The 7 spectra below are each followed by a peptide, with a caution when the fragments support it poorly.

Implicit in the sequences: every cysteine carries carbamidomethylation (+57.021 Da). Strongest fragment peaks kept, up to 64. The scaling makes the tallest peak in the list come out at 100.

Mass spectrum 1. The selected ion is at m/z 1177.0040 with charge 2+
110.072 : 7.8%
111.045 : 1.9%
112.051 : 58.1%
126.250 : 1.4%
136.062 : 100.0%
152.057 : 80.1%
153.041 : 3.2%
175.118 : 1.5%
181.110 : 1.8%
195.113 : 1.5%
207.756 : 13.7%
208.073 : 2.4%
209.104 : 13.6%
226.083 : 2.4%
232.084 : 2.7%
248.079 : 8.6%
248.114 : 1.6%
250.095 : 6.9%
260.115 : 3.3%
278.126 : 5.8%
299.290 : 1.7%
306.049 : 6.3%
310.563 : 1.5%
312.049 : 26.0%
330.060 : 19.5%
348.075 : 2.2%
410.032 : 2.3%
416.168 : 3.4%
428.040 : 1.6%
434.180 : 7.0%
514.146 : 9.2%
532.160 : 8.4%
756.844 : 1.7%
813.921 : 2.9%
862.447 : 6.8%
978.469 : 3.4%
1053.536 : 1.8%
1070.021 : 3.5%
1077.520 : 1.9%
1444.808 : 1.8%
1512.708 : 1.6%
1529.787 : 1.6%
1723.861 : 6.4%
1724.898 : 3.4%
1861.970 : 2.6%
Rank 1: HAS[Phospho]SS[Phospho]PPPQQVVSGTSQSQAGR, low, 60%; alternatively HASS[Phospho]S[Phospho]PPPQQVVSGTSQSQAGR, very low, 20%; alternatively HAS[Phospho]S[Phospho]SPPPQQVVSGTSQSQAGR, very low, 10%
The doubt is over which residue is modified.
Source protein: Zinc finger PHD-type domain-containing protein (NCU09388, Q7SCV6)
Protein positions: 505-526
Fragment matches for the leading candidate: 110.07 Imm-H; 175.12 y1; 181.11 a2; 209.10 b2; 278.13 b3-H3PO4; 532.16 b5-H3PO4; 813.92 y16++; 862.45 y17++; 978.47 y10; 1077.52 y11; 1529.79 y15; 1723.86 y17

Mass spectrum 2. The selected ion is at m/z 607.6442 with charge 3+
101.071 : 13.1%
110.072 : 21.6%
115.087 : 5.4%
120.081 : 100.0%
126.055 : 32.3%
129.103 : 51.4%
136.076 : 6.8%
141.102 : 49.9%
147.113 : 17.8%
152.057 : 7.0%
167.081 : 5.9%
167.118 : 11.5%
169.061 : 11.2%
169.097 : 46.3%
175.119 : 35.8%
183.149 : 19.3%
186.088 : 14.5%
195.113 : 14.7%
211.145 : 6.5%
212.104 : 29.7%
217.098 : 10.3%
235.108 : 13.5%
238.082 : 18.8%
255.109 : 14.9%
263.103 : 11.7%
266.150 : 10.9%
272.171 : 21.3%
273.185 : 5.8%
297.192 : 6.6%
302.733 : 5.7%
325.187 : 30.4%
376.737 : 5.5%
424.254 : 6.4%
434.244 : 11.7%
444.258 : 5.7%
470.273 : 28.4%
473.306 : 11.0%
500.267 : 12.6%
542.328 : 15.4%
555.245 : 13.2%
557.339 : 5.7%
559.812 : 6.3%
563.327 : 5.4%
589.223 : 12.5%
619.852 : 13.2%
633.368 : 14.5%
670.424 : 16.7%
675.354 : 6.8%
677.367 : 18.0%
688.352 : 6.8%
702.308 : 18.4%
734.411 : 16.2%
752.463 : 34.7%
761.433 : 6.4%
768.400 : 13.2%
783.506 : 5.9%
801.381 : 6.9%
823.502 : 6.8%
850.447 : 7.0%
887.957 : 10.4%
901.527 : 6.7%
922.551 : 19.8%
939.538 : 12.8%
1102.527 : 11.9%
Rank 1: FDDPNLVVAPLS[Phospho]PTKK, high, 98%
PTMs: phosphorylation on S12
Chemical formula: C80H130N19O27P
Theoretical neutral mass: 1819.9121 Da
Mass error: -0.7 ppm
Matched intensity: 33%
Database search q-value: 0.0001
Source protein: Extragenic suppressor of kinetochore protein 1 (NCU15835, V5IMC7)
Protein positions: 533-548
Order not shown by the fragments: F1-D2, D3-N5, V8-A9, P10-S12, P13-K15
Fragment matches: 120.08 Imm-F; 129.10 y1-H2O; 147.11 y1; 235.11 a2; 263.10 b2; 325.19 int(PNL); 376.74 y7-H3PO4++; 424.25 int(PNLV); 473.31 y4; 542.33 y5-H3PO4; 589.22 b5; 702.31 b6; 752.46 y7-H3PO4; 801.38 b7; 823.50 y8-H3PO4; 850.45 y7

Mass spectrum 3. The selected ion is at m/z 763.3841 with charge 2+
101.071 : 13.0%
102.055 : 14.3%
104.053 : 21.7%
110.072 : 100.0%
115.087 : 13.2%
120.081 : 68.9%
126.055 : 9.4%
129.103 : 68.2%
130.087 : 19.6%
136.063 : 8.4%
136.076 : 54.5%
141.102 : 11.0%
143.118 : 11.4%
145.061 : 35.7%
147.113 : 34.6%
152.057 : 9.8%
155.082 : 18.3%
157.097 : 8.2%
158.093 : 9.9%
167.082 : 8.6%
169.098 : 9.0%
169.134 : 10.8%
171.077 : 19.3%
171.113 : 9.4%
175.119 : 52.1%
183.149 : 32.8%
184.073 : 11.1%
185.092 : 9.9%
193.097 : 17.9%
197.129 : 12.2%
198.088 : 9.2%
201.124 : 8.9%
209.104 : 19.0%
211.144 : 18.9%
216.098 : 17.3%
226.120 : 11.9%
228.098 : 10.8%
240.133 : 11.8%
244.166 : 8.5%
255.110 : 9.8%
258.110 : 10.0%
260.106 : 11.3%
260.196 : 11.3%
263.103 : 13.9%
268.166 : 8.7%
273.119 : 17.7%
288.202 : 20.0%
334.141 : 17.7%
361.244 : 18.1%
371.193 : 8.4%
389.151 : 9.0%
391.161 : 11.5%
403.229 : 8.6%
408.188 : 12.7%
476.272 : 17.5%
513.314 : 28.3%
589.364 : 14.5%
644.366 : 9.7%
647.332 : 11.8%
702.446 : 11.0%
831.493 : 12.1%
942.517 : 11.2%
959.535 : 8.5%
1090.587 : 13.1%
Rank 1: SGAGYMQELLDTIK, high, 99%
PTMs: none
Chemical formula: C66H108N16O23S
Theoretical neutral mass: 1524.7494 Da
Mass error: +2.8 ppm
Matched intensity: 40%
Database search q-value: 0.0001
Source protein: 2,3-bisphosphoglycerate-independent phosphoglycerate mutase (emp-6, Q7S5B2)
Protein positions: 164-177
Order not shown by the fragments: S1-G2
Fragment matches: 101.07 Imm-Q; 102.06 Imm-E; 104.05 Imm-M; 129.10 y1-H2O; 130.09 y1-NH3; 136.08 Imm-Y; 145.06 b2; 147.11 y1; 198.09 b3-H2O; 216.10 b3; 255.11 b4-H2O; 260.20 y2; 273.12 b4; 361.24 y3; 371.19 int(QEL); 389.15 int(MQE); 476.27 y4; 589.36 y5; 647.33 y11-NH3++; 702.45 y6; 831.49 y7; 942.52 y8-NH3; 959.54 y8; 1090.59 y9

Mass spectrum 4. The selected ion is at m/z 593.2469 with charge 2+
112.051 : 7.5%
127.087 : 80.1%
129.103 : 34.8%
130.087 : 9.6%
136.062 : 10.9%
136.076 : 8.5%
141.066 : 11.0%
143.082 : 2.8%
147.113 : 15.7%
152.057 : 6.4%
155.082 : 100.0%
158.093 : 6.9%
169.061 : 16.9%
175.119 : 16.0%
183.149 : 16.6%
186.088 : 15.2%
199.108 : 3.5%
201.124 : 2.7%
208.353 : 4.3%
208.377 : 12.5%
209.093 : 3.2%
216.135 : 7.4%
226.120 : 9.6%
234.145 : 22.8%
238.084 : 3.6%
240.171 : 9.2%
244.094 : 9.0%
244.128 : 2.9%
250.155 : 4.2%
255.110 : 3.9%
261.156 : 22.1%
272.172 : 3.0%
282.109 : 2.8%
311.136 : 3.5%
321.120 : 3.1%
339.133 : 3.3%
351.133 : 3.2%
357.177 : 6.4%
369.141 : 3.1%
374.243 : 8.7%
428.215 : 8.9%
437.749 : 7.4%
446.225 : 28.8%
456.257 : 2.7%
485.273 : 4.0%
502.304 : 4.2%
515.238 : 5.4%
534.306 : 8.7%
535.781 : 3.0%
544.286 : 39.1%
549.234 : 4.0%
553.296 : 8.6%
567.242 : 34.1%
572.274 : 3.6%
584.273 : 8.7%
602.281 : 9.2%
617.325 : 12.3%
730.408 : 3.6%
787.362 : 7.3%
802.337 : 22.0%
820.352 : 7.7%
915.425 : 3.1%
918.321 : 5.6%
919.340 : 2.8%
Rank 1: GPISMSS[Phospho]PDSK, medium, 80%; alternatively GPISMS[Phospho]SPDSK, very low, 10%; alternatively GPIS[Phospho]MSSPDSK, very low, 5%
The doubt is over which residue is modified.
Source protein: UBA domain-containing protein (NCU01189, Q1K848)
Protein positions: 754-764
Fragment matches for the leading candidate: 127.09 a2; 129.10 y1-H2O; 130.09 y1-NH3; 147.11 y1; 155.08 b2; 201.12 int(IS); 216.14 y2-H2O; 234.15 y2; 240.17 a3; 250.16 b3-H2O; 428.22 y4-H2O; 446.23 y4; 602.28 y6-H3PO4; 820.35 y8-H3PO4; 918.32 y8

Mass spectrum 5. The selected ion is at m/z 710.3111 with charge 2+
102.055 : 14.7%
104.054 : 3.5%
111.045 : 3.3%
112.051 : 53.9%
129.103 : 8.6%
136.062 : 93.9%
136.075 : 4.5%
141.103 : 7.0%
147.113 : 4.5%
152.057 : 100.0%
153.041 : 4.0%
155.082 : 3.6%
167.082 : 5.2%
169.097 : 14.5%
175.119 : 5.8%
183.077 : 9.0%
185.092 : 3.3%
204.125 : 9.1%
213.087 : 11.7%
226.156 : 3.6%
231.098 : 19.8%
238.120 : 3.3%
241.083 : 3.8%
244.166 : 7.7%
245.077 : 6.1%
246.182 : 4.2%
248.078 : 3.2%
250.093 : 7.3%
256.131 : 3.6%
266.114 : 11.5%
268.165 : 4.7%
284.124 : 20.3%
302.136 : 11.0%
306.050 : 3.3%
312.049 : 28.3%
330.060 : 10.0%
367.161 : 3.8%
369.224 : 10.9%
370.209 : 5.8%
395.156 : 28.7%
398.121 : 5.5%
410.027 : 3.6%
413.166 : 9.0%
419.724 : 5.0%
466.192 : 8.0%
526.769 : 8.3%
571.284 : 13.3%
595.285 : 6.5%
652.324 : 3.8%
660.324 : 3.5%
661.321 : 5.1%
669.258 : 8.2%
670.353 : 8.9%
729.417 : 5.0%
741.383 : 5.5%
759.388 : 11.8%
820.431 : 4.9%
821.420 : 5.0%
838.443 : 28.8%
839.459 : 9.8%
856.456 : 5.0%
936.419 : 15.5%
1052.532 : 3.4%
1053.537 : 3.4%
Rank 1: [Gln->pyro-Glu]-QATEAPAVSNGS[Phospho]PK, fairly high, 95%
PTMs: cyclisation to pyroglutamate on the N-terminus and phosphorylation on S12
Chemical formula: C56H91N16O25P
Theoretical neutral mass: 1418.6079 Da
Mass error: -0.2 ppm
Matched intensity: 33%
Source protein: Terpene cyclase/mutase family member (NCU01119, Q1K768)
Protein positions: 6-19
Order not shown by the fragments: Q1-A2, P6-V8, S9-S12
Fragment matches: 102.06 Imm-E; 129.10 y1-H2O; 147.11 y1; 155.08 a2; 183.08 b2; 226.16 y2-H2O; 244.17 y2; 256.13 a3; 266.11 b3-H2O; 268.17 int(PAV); 284.12 b3; 302.14 int(ATE); 370.21 y4-H3PO4; 395.16 b4-H2O; 413.17 b4; 419.72 y9-H3PO4++; 466.19 b5-H2O; 571.28 y6-H3PO4; 661.32 parent-H3PO4++; 669.26 y6; 670.35 y7-H3PO4; 741.38 y8-H3PO4; 838.44 y9-H3PO4; 936.42 y9

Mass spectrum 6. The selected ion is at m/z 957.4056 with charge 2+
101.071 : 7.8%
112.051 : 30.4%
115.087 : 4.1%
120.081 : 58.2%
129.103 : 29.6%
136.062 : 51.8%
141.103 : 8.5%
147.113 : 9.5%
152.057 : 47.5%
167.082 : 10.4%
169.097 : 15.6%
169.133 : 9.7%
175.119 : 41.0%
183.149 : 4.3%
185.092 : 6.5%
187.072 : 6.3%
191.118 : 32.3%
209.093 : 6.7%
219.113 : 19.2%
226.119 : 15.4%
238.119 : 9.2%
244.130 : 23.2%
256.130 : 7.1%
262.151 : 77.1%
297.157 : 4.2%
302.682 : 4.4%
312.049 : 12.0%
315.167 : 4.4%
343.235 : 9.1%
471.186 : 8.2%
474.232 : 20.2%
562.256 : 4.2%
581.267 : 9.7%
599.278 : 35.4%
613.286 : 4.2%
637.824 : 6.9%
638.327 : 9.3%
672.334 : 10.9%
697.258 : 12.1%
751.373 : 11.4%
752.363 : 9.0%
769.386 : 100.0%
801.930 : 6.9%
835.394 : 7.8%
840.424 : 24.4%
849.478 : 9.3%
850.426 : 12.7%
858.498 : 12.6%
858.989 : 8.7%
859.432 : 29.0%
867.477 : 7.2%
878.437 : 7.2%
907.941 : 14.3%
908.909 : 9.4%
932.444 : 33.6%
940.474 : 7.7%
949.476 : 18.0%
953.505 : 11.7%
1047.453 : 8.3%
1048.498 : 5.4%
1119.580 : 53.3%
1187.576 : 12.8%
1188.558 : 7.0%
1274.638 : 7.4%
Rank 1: KDS[Phospho]TGGAPS[Phospho]IAPPTPDSR, medium, 65%; alternatively KDST[Phospho]GGAPS[Phospho]IAPPTPDSR, very low, 35%
The doubt is over which residue is modified.
Source protein: Calcium-transporting ATPase (nca-2, Q1K6I5)
Protein positions: 1326-1343
Fragment matches for the leading candidate: 141.10 int(AP-CO); 169.10 int(AP); 175.12 y1; 226.12 b2-H2O; 244.13 b2; 262.15 y2; 474.23 y4; 599.28 b7-H3PO4; 672.33 y6; 697.26 b7; 751.37 y7-H2O; 752.36 y7-NH3; 769.39 y7; 840.42 y8; 953.51 y9; 1047.45 b11-H3PO4; 1119.58 y11-H3PO4

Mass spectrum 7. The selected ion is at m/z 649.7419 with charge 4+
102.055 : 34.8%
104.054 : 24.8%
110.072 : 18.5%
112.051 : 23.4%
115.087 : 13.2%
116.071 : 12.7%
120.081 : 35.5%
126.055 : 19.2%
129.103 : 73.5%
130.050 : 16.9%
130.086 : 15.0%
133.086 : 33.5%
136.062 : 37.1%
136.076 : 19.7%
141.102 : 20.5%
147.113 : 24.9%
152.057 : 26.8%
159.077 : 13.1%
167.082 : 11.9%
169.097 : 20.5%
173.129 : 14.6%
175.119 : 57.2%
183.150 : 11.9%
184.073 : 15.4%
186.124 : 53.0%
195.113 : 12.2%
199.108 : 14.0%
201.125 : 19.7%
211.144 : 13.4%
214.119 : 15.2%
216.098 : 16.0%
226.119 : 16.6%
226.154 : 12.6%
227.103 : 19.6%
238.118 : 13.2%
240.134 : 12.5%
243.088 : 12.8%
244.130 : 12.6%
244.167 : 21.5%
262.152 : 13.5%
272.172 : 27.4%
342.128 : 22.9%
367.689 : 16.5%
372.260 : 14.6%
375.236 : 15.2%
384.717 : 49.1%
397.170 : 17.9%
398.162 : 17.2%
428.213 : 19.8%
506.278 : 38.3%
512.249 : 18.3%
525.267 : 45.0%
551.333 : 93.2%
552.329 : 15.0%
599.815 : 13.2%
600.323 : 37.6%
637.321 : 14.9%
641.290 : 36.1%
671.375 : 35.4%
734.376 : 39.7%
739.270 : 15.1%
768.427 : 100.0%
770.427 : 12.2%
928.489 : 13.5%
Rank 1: NVEEDNES[Phospho]DLS[Phospho]EPEDPMMLSR, fairly high, 90%
PTMs: phosphorylation on S8 and phosphorylation on S11
Chemical formula: C97H156N26O49P2S2
Theoretical neutral mass: 2594.9431 Da
Mass error: -1.8 ppm
Matched intensity: 20%
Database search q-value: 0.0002
Source protein: Zuotin (NCU03009, Q1K934)
Protein positions: 72-92
Order not shown by the fragments: N1-V2, E3-D15
Fragment matches: 102.06 Imm-E; 104.05 Imm-M; 175.12 y1; 186.12 a2; 214.12 b2; 262.15 y2; 367.69 y6++; 375.24 y3; 506.28 y4; 637.32 y5; 734.38 y6

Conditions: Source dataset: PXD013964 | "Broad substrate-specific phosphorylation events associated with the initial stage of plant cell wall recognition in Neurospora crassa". Sample from Neurospora crassa. Protease used: trypsin. MS used: Q Exactive.